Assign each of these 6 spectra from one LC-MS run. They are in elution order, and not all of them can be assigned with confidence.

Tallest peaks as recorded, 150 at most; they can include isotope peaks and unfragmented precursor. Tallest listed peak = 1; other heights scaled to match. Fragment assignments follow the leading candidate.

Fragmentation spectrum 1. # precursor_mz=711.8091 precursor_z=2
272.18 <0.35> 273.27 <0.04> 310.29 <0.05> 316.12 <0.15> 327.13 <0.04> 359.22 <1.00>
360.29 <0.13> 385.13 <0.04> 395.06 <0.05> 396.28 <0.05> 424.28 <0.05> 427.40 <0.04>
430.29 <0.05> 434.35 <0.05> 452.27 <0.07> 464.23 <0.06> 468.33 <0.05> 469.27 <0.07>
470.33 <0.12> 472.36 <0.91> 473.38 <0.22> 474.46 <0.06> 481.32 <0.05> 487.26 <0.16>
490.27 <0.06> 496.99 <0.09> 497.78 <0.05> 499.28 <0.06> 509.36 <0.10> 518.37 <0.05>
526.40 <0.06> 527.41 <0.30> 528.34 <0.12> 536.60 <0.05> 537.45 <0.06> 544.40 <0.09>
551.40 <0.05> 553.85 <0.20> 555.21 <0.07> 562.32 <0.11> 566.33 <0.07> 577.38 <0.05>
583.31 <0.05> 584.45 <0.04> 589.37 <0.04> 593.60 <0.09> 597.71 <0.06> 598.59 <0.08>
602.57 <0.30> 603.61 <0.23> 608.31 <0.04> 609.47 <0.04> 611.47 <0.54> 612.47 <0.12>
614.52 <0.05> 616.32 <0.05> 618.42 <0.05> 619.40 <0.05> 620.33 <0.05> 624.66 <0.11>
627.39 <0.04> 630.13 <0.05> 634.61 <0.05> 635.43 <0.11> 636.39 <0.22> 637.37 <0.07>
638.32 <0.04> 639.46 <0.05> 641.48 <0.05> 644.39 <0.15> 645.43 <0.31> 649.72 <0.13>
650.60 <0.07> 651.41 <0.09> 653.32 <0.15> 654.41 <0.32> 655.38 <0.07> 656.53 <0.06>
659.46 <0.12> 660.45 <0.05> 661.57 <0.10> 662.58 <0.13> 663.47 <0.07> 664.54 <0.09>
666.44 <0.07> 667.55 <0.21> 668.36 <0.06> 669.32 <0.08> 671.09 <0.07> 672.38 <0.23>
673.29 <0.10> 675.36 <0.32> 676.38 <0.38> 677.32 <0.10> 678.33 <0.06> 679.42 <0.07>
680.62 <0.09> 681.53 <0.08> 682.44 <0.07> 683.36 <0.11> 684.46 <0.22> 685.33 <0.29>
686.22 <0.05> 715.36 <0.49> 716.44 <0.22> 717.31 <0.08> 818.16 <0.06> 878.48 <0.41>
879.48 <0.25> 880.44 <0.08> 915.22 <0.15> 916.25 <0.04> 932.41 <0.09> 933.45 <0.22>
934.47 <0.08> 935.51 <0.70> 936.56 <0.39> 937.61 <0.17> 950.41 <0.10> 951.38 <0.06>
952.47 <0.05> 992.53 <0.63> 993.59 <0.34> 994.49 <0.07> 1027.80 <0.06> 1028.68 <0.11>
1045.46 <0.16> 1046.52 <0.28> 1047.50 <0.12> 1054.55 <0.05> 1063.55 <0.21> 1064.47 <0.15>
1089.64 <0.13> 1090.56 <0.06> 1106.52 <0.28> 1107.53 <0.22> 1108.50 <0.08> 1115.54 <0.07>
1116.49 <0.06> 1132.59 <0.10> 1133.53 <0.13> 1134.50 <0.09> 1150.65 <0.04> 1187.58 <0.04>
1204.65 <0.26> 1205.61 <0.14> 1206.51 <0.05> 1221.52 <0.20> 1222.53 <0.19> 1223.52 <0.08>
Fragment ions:
- 272.18: y2 +PR
- 359.22: y3 +S
- 472.36: y4 +I
- 715.36: y5 +Y[Phospho]
- 878.48: y6 +Y
- 935.51: y7 +G
- 992.53: y8 +G
- 496.99: y8^2
- 1106.52: y9 +N
- 553.85: y9^2
- 1221.52: y10 +D
- 611.47: y10^2
- 316.12: b3 +SLD
- 430.29: b4 +N
- 487.26: b5 +G
- 544.40: b6 +G
- 950.41: b8 +YY[Phospho]
- 1063.55: b9 +I
- 1150.65: b10 +S
- 469.27: b5-18
- 470.33: b5-17
- 932.41: b8-18
- 1045.46: b9-18
- 1132.59: b10-18
- 360.29: y3 M+1
- 473.38: y4 M+1
- 716.44: y5 M+1
- 879.48: y6 M+1
- 936.56: y7 M+1
- 951.38: b8 M+1
- 993.59: y8 M+1
- 1064.47: b9 M+1
- 1107.53: y9 M+1
- 1222.53: y10 M+1
Suggested sequence: SLDNGGYY[Phospho]ISPR isolated at M+1
Estimated probability: 0.60
Also possible: SLDNGGY[Phospho]YISPR isolated at M+1, 0.40
Protein: Tyrosine-protein kinase Lyn (LYN, P07948); Organism: Homo sapiens; Observed mass: 1421.604 Da (M+1 peak)

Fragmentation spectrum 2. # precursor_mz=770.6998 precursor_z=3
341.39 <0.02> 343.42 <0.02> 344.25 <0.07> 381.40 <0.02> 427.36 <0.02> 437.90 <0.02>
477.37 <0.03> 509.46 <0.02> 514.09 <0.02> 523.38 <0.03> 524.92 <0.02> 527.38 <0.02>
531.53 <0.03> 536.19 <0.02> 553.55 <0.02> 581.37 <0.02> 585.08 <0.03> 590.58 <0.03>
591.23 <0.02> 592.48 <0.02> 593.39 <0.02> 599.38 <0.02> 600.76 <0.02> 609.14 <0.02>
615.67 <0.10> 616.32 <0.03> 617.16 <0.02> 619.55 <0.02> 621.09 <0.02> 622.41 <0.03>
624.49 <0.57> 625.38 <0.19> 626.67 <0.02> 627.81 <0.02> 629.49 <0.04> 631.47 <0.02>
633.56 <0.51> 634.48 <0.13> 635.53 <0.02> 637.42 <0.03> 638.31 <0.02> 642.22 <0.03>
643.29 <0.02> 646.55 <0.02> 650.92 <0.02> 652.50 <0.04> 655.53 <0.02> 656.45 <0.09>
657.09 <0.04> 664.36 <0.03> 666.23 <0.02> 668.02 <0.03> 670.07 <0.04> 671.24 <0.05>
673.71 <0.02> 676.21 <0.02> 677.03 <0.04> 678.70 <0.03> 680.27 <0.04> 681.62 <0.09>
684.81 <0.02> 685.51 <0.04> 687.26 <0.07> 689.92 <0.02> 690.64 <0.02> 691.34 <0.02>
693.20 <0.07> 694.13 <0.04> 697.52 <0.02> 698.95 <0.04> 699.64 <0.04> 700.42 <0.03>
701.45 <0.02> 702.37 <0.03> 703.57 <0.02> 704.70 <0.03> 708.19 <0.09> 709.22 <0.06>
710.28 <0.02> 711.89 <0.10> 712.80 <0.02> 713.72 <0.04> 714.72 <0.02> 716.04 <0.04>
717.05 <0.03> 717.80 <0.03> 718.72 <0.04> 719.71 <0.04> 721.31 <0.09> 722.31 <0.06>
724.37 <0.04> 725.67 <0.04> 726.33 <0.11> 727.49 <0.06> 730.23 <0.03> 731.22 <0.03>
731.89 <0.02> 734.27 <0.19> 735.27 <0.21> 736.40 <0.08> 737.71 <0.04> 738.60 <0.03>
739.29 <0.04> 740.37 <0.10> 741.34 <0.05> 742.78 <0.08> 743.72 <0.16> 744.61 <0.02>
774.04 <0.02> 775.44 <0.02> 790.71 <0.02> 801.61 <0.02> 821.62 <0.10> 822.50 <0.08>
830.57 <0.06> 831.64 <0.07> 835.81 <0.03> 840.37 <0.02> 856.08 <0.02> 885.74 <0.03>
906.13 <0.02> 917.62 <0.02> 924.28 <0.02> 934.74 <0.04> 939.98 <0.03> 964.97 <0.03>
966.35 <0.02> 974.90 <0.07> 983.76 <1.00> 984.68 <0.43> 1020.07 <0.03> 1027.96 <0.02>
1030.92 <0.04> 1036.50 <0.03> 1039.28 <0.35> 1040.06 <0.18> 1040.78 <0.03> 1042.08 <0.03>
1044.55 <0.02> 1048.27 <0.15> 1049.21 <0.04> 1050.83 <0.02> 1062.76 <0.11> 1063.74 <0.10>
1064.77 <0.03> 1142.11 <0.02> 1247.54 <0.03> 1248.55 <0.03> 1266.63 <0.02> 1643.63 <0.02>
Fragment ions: no assignments
Suggested sequence: unassigned
Observed mass: 2309.078 Da

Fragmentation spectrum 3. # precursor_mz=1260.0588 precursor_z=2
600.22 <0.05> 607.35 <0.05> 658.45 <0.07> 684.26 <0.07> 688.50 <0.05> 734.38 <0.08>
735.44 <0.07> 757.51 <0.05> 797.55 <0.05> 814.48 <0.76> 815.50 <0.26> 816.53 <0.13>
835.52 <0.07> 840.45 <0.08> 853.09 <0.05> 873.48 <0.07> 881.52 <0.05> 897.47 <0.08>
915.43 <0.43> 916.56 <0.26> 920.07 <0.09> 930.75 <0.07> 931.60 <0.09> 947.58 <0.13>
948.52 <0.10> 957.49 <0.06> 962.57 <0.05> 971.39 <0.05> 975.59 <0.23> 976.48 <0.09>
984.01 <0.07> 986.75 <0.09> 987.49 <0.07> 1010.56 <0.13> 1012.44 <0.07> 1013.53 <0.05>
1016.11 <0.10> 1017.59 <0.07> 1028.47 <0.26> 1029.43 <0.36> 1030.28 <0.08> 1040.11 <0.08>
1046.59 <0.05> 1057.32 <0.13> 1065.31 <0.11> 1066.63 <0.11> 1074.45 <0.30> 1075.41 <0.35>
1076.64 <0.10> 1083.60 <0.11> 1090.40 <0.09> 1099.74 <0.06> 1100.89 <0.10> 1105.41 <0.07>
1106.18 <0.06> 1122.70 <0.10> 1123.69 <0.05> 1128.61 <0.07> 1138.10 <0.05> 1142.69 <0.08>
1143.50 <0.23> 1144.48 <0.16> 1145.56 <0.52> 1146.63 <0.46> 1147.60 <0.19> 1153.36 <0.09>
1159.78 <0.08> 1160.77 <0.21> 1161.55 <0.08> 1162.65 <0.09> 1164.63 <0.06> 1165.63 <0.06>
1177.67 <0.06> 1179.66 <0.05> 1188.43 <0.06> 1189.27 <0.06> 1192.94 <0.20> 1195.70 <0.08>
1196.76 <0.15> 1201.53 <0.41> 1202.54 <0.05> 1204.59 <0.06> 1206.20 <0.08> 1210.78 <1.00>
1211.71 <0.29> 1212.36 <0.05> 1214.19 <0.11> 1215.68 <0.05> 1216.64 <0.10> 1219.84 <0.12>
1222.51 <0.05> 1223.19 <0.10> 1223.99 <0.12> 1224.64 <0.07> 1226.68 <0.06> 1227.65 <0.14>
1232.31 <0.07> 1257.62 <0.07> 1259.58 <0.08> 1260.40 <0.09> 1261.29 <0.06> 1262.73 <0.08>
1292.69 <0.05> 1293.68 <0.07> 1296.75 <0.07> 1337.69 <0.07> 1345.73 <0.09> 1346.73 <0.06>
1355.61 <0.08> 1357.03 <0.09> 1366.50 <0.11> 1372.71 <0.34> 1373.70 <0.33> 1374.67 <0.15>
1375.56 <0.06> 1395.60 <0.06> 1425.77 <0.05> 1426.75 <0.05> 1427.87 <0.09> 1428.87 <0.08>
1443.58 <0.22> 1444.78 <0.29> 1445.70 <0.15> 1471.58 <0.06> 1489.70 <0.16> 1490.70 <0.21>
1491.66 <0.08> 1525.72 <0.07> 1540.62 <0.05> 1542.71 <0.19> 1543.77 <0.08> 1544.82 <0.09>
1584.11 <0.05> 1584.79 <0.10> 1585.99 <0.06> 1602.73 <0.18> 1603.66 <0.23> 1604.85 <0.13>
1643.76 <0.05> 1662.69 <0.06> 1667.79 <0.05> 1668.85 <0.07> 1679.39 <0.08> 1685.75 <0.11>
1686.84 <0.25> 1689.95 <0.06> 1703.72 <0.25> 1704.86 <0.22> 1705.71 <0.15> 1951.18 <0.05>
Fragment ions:
- 814.48: y6
- 915.43: y7 +T
- 1028.47: y8 +I
- 1143.50: y9 +D
- 1257.62: y10 +N
- 1372.71: y11 +D
- 1443.58: y12 +A
- 1542.71: y13 +V
- 1122.70: y20^2
- 1075.41: b10
- 1490.70: b14
- 1603.66: b15 +I
- 897.47: y7-18
- 1010.56: y8-18
- 1355.61: y11-17
- 1345.73: y12-98
- 1425.77: y12-18
- 1444.78: y13-98
- 1525.72: y13-17
- 1662.69: y14-17
- 1668.85: y15-98
- 1016.11: y19-98^2
- 734.38: b7-18
- 1057.32: b10-18
- 1128.61: b11-18
- 1686.84: b16-18
- 1210.78: precursor-98^2
- 815.50: y6 M+1
- 916.56: y7 M+1
- 1144.48: y9 M+1
- 1346.73: y12-98 M+1
- 1373.70: y11 M+1
- 1445.70: y13-98 M+1
- 1491.66: b14 M+1
- 1543.77: y13 M+1
- 1604.85: b15 M+1
Suggested sequence: LC[+58.0055]DFGSASHVADNDITPYLVS[+79.9663]R isolated at M+1
Estimated probability: 0.80
Also possible: LC[+58.0055]DFGSASHVADNDITPY[+79.9663]LVSR isolated at M+1, 0.05
Protein: Serine/threonine-protein kinase PRP4 homolog (PRP4K, Q13523); Organism: Homo sapiens; Observed mass: 2518.103 Da (M+1 peak)

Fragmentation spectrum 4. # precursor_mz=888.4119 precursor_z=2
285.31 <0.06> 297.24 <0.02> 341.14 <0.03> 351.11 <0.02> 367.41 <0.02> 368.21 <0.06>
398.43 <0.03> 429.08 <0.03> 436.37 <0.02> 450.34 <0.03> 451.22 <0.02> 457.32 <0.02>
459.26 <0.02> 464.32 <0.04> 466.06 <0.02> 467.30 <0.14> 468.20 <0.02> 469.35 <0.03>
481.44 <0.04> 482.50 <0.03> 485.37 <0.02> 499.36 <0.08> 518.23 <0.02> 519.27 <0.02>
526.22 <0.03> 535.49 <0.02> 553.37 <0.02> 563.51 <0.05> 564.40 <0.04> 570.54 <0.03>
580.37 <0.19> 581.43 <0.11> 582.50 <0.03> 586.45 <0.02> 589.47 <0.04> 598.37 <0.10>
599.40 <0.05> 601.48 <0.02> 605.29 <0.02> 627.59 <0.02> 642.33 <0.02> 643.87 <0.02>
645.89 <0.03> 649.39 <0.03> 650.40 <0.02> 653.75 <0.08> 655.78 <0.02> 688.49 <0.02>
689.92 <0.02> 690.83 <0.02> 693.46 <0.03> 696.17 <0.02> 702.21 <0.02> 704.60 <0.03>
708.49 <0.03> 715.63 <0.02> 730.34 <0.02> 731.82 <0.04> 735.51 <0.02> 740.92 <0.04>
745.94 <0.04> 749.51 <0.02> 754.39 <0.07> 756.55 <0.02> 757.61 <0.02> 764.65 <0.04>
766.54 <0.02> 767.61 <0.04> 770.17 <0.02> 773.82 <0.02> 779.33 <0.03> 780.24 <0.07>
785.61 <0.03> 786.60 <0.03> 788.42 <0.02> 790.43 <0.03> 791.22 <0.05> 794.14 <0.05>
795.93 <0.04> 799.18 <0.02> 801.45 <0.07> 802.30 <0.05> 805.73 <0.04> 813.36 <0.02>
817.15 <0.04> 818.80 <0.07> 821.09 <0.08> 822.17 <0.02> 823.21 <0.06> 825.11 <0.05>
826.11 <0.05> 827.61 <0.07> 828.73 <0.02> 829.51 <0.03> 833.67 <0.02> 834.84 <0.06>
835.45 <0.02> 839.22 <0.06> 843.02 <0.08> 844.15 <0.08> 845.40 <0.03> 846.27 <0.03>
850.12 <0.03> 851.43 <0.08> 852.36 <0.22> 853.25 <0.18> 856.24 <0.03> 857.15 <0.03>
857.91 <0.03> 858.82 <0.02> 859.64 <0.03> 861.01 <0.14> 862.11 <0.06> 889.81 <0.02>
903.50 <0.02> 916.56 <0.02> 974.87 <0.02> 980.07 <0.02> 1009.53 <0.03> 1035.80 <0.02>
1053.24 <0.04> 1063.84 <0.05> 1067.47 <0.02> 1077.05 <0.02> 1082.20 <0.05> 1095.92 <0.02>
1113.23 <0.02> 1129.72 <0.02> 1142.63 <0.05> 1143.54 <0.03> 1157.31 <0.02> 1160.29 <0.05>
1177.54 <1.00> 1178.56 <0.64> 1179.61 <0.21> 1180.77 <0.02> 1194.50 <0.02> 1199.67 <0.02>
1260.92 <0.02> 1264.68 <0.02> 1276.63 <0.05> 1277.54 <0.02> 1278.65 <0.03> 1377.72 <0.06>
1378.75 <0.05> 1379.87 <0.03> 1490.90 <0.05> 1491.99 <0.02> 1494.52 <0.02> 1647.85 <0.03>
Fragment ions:
- 1009.53: y7
- 1177.54: y9 +PA
- 1276.63: y10 +V
- 1377.72: y11 +T
- 398.43: b4
- 499.36: b5 +T
- 598.37: b6 +V
- 766.54: b8 +PA
- 601.48: y5-98
- 481.44: b5-18
- 580.37: b6-18
- 749.51: b8-17
- 1178.56: y9 M+1
- 1277.54: y10 M+1
- 1378.75: y11 M+1
Suggested sequence: NAVITVPAYFNDS[Phospho]QR isolated at M+1
Estimated probability: 0.60
Also possible: NAVITVPAY[Phospho]FNDSQR isolated at M+1, 0.20
Observed mass: 1774.809 Da (M+1 peak)

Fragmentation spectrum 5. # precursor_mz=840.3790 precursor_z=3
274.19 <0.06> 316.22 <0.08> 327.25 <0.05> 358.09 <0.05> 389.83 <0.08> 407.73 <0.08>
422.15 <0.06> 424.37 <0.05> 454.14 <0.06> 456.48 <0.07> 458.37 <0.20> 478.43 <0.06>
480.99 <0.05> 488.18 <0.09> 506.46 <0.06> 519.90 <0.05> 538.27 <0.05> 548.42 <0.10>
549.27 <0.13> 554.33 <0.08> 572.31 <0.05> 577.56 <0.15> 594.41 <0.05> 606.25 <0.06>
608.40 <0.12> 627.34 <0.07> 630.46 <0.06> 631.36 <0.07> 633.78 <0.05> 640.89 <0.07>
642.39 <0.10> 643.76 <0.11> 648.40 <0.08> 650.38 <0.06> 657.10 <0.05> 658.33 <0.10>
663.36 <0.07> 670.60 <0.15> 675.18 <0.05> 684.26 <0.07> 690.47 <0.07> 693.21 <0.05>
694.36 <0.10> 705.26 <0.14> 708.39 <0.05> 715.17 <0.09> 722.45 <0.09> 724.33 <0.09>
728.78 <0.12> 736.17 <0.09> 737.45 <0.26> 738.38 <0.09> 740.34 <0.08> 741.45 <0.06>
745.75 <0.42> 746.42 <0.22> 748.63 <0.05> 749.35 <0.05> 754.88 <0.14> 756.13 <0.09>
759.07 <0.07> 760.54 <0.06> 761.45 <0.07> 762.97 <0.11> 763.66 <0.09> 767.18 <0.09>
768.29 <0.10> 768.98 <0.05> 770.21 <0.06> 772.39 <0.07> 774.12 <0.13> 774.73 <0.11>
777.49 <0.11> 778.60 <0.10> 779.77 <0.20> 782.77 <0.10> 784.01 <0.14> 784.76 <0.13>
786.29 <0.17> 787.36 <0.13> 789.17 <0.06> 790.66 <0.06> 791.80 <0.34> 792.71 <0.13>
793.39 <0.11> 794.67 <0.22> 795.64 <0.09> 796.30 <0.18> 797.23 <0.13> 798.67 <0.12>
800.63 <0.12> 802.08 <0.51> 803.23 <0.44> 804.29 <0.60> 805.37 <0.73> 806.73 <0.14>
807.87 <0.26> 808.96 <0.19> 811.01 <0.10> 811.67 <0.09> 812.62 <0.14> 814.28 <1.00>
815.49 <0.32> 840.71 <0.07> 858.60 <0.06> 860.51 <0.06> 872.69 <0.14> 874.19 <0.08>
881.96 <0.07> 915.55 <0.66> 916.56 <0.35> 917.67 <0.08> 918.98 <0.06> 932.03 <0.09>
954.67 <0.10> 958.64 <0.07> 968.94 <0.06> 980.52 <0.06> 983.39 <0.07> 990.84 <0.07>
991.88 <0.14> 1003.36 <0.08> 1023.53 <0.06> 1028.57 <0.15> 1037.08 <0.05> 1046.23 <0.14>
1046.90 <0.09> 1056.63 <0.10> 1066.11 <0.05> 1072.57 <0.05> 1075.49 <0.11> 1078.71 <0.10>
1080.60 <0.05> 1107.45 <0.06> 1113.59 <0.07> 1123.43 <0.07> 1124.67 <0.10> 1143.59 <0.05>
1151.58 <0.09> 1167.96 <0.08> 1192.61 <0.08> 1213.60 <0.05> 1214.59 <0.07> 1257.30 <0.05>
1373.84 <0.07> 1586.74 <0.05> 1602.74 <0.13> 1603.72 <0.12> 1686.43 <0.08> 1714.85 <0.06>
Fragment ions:
- 814.28: y6
- 915.55: y7 +T
- 458.37: y7^2
- 1028.57: y8 +I
- 1143.59: y9 +D
- 722.45: y12^2 +ADN
- 991.88: y18^2
- 594.41: b5
- 1075.49: b10
- 631.36: b12^2 +AD
- 745.75: b14^2 +ND
- 802.08: b15^2 +I
- 663.36: b6-18
- 793.39: b15-18^2
- 724.33: a7
- 916.56: y7 M+1
Suggested sequence: LC[+58.0055]DFGSASHVADNDITPY[+79.9663]LVSR isolated at M+1
Estimated probability: 0.40
Also possible: LC[+58.0055]DFGSASHVADNDITPYLVS[+79.9663]R isolated at M+1, 0.15
Observed mass: 2518.115 Da (M+1 peak)

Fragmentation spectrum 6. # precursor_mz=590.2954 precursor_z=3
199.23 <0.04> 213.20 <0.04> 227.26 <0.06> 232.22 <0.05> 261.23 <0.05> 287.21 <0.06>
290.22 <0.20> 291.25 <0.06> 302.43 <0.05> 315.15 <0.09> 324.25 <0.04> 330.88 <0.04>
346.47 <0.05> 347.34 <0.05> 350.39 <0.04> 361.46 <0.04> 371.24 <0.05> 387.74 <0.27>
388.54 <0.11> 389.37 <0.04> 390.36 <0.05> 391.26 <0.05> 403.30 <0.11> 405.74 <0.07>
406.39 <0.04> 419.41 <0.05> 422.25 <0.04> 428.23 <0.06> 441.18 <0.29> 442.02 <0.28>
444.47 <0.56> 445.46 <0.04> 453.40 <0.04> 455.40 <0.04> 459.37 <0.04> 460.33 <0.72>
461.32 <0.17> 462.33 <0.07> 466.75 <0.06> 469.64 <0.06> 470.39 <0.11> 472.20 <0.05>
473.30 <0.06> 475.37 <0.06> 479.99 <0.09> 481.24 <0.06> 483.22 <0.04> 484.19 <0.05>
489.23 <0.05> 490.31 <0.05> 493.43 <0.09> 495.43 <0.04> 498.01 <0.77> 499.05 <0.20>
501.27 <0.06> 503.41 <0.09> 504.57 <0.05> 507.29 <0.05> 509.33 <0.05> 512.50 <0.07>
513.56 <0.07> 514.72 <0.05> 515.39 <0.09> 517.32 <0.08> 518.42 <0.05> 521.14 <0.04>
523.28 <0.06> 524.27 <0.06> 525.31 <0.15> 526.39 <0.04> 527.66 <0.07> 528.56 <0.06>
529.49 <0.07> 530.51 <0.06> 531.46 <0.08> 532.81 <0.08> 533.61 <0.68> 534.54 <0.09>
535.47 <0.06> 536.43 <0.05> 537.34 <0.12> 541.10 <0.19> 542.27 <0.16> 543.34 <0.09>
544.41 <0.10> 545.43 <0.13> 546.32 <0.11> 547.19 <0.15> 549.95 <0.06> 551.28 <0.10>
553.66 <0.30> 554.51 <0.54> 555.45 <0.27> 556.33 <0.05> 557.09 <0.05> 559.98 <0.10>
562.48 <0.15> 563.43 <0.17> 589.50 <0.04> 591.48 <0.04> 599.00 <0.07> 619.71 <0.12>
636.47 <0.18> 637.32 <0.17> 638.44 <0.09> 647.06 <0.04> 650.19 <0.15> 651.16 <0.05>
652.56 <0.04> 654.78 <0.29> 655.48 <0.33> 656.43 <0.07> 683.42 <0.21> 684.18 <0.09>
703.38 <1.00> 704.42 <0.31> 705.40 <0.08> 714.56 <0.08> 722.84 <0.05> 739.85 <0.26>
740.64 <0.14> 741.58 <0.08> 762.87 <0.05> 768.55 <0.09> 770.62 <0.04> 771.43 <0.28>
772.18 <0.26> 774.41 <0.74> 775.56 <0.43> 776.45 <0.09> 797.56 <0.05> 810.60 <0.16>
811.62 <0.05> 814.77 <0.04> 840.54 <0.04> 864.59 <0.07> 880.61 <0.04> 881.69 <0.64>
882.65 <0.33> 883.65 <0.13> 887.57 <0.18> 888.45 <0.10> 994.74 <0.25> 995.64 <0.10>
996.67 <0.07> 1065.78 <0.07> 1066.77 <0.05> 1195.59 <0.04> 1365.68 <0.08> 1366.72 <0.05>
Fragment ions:
- 290.22: y2 +DR
- 403.30: y3 +L
- 460.33: y4 +G
- 703.38: y5 +Y[Phospho]
- 774.41: y6 +A
- 387.74: y6^2
- 887.57: y7 +I
- 444.47: y7^2
- 479.99: y8^2 +A
- 515.39: y9^2 +A
- 650.19: y12^2 +PTA
- 714.56: y13^2 +E
- 771.43: y14^2 +N
- 227.26: b2 +II
- 470.39: b4 +NE
- 810.60: b8
- 881.69: b9 +A
- 441.18: b9^2
- 994.74: b10 +I
- 498.01: b10^2
- 1065.78: b11 +A
- 533.61: b11^2
- 654.78: b12^2 +Y[Phospho]
- 1365.68: b13 +G
- 683.42: b13^2
- 739.85: b14^2 +L
- 324.25: b3-17
- 199.23: a2
- 461.32: y4 M+1
- 704.42: y5 M+1
- 775.56: y6 M+1
- 811.62: b8 M+1
- 882.65: b9 M+1
- 888.45: y7 M+1
- 995.64: b10 M+1
- 1066.77: b11 M+1
- 1366.72: b13 M+1
Suggested sequence: IINEPTAAAIAY[Phospho]GLDR isolated at M+1
Estimated probability: 0.99
Observed mass: 1767.864 Da (M+1 peak); Order not fixed by the main ion series: P5-A7, D15-R16

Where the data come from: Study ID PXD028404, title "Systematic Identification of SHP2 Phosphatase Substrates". Sample origin: Homo sapiens. Recorded for this sample: strain: HEK293 SHP2 knockout; material: cells; genotype: SHP2 C459S/D425A substrate-trapping mutant; treatment: EGF; extract: global, PT66 phosphotyrosine antibody and PolyMAC enrichment. Enzymatic digestion was performed using trypsin. Measured on LTQ Orbitrap Velos (CID). Low-resolution MS/MS; allow 0.5 m/z on fragment masses.